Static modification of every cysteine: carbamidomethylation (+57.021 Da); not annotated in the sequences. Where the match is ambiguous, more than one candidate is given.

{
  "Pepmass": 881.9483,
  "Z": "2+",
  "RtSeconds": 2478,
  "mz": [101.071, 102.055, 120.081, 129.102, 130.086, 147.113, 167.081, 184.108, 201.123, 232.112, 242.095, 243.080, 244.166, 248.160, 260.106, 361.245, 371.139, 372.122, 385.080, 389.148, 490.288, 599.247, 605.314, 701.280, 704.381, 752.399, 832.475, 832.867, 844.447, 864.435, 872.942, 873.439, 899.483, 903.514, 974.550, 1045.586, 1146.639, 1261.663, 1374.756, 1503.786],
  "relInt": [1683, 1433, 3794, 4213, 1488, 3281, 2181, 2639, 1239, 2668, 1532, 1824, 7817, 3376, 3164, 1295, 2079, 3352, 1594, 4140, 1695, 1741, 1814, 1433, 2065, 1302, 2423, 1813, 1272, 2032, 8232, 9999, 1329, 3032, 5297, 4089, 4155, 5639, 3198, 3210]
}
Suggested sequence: QMELDTAAAKVDELTK
Chance of being right: 99%
Alternative assignments: none found
Mods: none; Calculated monoisotopic mass: 1761.8819 Da; Intensity explained: 79%; Bonds covered: 14 of 15; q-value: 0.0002; Source protein: RelA-associated inhibitor (PPP1R13L, Q8WUF5); Residues: 29-44; Taxon: Homo sapiens; Stretches of unproven order: Q1-M2
Peaks accounted for: 873.439 is p-NH3++, 872.942 is p-H2O++, 1261.663 is y12, 974.550 is y9, 129.102 is y1-H2O, 1146.639 is y11, 389.148 is b3, 1045.586 is y10, 248.160 is y2, 372.122 is b3-NH3, 147.113 is y1, 1503.786 is y14, 1374.756 is y13, 260.106 is b2, 903.514 is y8, 232.112 is a2, 832.475 is y7, 371.139 is b3-H2O, 704.381 is y6, 243.080 is b2-NH3, 605.314 is y5, 599.247 is b5-H2O, 490.288 is y4, 101.071 is a1, 242.095 is b2-H2O, 130.086 is y1-NH3, 102.055 is imm(E), 701.280 is b6-NH3, 752.399 is y14++, 361.245 is y3

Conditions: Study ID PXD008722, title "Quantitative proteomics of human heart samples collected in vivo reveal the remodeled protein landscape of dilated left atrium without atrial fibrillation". The sample is from Homo sapiens. Recorded for this sample: material: right atrium biopsy; clinical group: mitral valve regurgitation; fraction: 7. Protein cleavage by trypsin. Fragmentation by HCD; spectra measured on Q Exactive.